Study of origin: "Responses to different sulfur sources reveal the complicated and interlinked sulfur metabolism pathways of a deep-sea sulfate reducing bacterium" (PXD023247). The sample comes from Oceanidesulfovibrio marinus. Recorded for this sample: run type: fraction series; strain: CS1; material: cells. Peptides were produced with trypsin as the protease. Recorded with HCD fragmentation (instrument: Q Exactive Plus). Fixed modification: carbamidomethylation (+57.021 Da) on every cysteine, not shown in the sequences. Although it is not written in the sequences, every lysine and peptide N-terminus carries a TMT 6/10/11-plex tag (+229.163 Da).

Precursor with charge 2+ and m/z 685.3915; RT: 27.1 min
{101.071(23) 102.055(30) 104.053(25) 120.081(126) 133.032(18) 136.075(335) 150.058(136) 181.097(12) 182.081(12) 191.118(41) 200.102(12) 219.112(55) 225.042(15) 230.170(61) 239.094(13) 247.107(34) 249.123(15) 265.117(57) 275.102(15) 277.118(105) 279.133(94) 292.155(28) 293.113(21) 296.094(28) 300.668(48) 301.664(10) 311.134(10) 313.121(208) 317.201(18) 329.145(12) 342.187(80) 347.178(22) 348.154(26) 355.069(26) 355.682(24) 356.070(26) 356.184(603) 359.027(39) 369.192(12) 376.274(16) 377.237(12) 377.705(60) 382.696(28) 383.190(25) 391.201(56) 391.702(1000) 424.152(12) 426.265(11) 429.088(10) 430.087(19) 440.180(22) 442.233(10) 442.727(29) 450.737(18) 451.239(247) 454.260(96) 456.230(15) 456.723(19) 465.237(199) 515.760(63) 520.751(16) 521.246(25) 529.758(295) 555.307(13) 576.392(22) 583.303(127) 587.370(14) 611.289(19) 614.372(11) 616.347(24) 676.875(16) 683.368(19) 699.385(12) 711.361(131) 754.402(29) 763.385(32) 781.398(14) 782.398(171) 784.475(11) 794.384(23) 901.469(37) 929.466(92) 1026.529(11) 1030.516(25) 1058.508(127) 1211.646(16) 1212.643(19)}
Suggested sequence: FSNTDISK
Confidence: fairly confident
PTMs: only the fixed ones; Chemical formula: C55[13C]8H102N12[15N]2O19; Precursor error: +2.2 ppm; Matched intensity: 5%; Protein: Uncharacterized protein (DQK91_12710, A0A6P1ZFS1); Order not shown by the fragments: S2-D5, I6-S7
What each peak is:
120.081: immonium F
230.170: tag ion
376.274: y1
377.237: b1
576.392: y3
676.875: parent-NH3²⁺
794.384: b5